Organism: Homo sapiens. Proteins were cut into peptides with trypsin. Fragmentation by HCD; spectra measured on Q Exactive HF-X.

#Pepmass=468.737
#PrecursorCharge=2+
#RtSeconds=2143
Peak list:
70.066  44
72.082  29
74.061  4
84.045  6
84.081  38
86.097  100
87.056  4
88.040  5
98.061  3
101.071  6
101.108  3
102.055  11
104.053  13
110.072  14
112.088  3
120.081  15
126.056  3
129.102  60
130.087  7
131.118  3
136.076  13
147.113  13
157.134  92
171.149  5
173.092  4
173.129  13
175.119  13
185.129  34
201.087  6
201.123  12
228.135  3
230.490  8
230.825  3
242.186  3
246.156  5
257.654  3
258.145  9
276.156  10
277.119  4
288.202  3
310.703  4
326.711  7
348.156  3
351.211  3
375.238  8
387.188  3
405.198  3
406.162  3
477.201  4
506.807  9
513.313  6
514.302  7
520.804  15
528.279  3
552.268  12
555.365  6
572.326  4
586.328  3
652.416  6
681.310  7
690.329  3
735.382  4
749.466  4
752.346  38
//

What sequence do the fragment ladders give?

The precursor ion (m/z 468.737, charge 2+) has a neutral mass of 935.459 Da.

y-ion ladder, read starting at the C-terminus, from H2O plus a proton (19.018):
y1 147.113: +128.095 = K
y2 276.156: +129.043 = E
y3 405.198: +129.042 = E
y4 552.268: +147.070 = F
y5 681.310: +129.042 = E
y6 752.346: +71.036 = A
Between the last y ion and the whole peptide (MH+): 184.12 = a gap that may be A + L/I (this step gives no order)

Sequence with mass gaps: {184.12}AEFEEK.

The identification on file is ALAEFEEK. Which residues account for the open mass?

Gap 184.12 -> AL (184.121)
Whole peptide: calculated 935.460 Da, measured 935.459.

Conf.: confident
Labelled peaks:
Imm-E-H2O	84.045
Imm-K-NH3	84.081
Imm-L/I	86.097
Imm-K	101.108
Imm-E	102.055
Imm-F	120.081
y1-H2O	129.102
y1-NH3	130.087
y1	147.113
a2	157.134
internal AE-CO	173.092
b2	185.129
internal AE	201.087
y2-H2O	258.145
y2	276.156
internal EF	277.119
internal AEF	348.156
y3-H2O	387.188
y3	405.198
internal EFE	406.162
internal AEFE	477.201
y4	552.268
y5	681.310
y6	752.346